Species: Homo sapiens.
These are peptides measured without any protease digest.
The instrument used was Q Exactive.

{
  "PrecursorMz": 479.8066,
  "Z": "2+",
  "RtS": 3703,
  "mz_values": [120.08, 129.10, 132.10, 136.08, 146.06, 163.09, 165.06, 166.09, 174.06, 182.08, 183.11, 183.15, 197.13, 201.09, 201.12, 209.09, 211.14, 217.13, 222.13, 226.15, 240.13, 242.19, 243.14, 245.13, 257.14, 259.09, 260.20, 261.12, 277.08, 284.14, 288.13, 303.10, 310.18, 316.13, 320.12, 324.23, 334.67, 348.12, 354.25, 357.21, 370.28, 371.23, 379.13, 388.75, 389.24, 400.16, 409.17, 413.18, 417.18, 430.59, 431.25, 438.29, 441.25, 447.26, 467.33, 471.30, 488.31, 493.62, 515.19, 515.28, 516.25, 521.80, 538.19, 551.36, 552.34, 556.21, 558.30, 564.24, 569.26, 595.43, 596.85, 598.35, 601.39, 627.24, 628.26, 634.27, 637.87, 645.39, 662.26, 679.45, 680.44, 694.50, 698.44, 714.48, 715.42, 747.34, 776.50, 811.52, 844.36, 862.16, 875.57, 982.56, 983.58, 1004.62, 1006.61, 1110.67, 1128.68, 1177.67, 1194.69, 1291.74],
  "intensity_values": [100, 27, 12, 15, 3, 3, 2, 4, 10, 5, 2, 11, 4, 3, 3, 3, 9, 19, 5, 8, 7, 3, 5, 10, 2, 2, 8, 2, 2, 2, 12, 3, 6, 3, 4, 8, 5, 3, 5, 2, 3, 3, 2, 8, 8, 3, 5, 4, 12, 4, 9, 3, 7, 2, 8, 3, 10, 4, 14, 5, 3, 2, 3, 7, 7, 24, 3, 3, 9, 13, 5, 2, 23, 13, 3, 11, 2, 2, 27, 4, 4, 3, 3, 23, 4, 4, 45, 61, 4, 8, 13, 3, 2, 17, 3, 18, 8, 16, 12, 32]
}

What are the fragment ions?
120.08 [imm(F)], 132.10 [y1], 217.13 [a2], 242.19 [y2-H2O], 245.13 [b2], 260.20 [y2], 324.23 [internal PLL], 357.21 [internal VEK], 371.23 [y3-H2O], 389.24 [y3], 471.30 [b4], 488.31 [y4], 552.34 [internal PLLVE], 601.39 [y5], 680.44 [internal PLLVEK], 714.48 [y6], 811.52 [y7]

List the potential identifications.
FPLLVEKL (0.99)
Another precursor seems to contribute: FPWEVPKKLKY (3+, m/z 478.95): 182.08 [y1], 310.18 [y2], 551.36 [y4], 679.45 [y5], 776.50 [y6], 875.57 [y7], 1004.62 [y8]